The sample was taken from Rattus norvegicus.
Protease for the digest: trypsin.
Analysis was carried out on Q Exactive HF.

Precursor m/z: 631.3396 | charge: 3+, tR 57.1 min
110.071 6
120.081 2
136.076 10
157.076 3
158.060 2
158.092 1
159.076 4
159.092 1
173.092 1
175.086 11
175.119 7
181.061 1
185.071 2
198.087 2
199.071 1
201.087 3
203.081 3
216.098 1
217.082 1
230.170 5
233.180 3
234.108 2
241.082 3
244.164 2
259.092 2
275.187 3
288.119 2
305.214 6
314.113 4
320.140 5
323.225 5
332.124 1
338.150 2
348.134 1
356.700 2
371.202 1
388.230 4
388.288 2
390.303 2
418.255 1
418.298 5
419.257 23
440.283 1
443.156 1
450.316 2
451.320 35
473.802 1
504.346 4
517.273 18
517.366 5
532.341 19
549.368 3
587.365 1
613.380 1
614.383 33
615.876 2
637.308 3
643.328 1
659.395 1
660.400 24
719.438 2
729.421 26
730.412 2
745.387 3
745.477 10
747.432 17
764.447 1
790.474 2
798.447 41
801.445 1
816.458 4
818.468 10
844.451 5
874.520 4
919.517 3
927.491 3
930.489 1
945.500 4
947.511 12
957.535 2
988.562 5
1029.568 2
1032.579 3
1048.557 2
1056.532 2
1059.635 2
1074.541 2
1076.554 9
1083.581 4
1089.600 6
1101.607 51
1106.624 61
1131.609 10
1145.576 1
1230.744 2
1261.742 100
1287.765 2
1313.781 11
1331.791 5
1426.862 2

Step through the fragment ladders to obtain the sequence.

Neutral precursor mass: 1890.997 Da, from m/z 631.3396 at charge 3+.

Start at 19.018 (water plus a proton) and follow the y series from the C-terminus:
y1 451.320: +432.302 = K(+304.21)
y2 614.383: +163.063 = Y
y ion 816.458: +202.075 = perhaps A + M, or D + S (order unknown)
y ion 945.500: +129.042 = E
y ion 1074.541: +129.041 = E
y ion 1145.576: +71.035 = A
Taking the last y ion from MH+ leaves 746.43 = a stretch of undetermined residues

The b series is read from the N-terminus and starts from a proton (1.007):
b1 419.257: +418.250 = N with the terminal +304.21
b2 532.341: +113.084 = L/I
b3 660.400: +128.059 = Q
b4 747.432: +87.032 = S
b5 818.468: +71.036 = A
b6 947.511: +129.043 = E
b7 1076.554: +129.043 = E
The gap from the last b ion to the whole peptide (MH+, less water) is 797.44, which corresponds to a stretch of undetermined residues

Sequence with mass gaps: (tmtpro)-NLQSAEE<gap 202.075>YK(tmtpro). Any L could be I.

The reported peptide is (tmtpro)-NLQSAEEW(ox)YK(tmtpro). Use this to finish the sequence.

- W(ox): calculated 202.074, observed 202.075
Calculated mass 1890.997 Da; observed 1890.997 Da.

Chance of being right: 90%
Fragment ions: Imm-Y at 136.076, Imm-W at 159.092, int(SAE) at 288.119, tag ion at 305.214, b1 at 419.257, y1 at 451.320, a2 at 504.346, b2 at 532.341, y2 at 614.383, b3 at 660.400, a4 at 719.438, b4-H2O at 729.421, b4-NH3 at 730.412, b4 at 747.432, a5 at 790.474, y3-H2O at 798.447, b5-NH3 at 801.445, y3 at 816.458, b5 at 818.468, a6 at 919.517, y4-H2O at 927.491, b6-NH3 at 930.489, y4 at 945.500, b6 at 947.511, a7 at 1048.557, y5-H2O at 1056.532, y5 at 1074.541, b7 at 1076.554, y6 at 1145.576